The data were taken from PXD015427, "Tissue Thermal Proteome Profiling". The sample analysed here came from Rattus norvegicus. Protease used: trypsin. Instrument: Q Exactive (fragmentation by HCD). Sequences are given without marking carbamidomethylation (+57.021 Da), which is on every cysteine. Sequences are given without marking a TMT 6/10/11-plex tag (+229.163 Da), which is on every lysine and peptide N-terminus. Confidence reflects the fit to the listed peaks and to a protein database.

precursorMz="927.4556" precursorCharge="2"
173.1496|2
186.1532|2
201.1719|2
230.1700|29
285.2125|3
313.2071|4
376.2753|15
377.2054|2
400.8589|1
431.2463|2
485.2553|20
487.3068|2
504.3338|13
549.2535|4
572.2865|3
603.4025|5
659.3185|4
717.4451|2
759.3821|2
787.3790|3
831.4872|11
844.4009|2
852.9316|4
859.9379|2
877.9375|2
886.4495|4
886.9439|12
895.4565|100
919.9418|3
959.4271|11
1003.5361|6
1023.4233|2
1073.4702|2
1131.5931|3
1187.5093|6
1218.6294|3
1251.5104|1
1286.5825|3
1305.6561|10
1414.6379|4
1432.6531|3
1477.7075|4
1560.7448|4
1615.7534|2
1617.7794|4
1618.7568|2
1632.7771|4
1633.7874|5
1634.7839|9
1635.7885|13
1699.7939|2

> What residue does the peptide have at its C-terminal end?
K, that is, lysine.

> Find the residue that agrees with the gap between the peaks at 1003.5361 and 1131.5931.
gap=128.0570; residue=glutamine (Q); residue mass=128.0586

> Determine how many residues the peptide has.
13 amino acid residues.

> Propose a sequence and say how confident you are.
M(ox)GDSSQGDNNVQK (prob. 0.99)

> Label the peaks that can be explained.
m/z 376.2753: y1
m/z 504.3338: y2
m/z 603.4025: y3
m/z 717.4451: y4
m/z 831.4872: y5
m/z 1003.5361: y7
m/z 1131.5931: y8
m/z 1218.6294: y9
m/z 1305.6561: y10
m/z 1477.7075: y12
m/z 377.2054: b1
m/z 549.2535: b3
m/z 1023.4233: b8
m/z 1251.5104: b10
m/z 487.3068: y2-NH3
m/z 485.2553: b3-CH4SO
m/z 572.2865: b4-CH4SO
m/z 659.3185: b5-CH4SO
m/z 787.3790: b6-CH4SO
m/z 844.4009: b7-CH4SO
m/z 959.4271: b8-CH4SO
m/z 1073.4702: b9-CH4SO
m/z 1187.5093: b10-CH4SO
m/z 1286.5825: b11-CH4SO
m/z 1414.6379: b12-CH4SO
m/z 895.4565: p-CH4SO^2
m/z 230.1700: cleaved tag

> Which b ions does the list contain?
b1, b3, b8 and b10.

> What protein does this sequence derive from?
Ubiquitin-protein ligase E3A (Ube3a, A0ABK0L068), residues 207 to 219; the same sequence is also encoded elsewhere (other genes: 1).

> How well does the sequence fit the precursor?
Calculated m/z: 927.4568; error: -1.3 ppm.

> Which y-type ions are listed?
y1, y2, y3, y4, y5, y7, y8, y9, y10 and y12.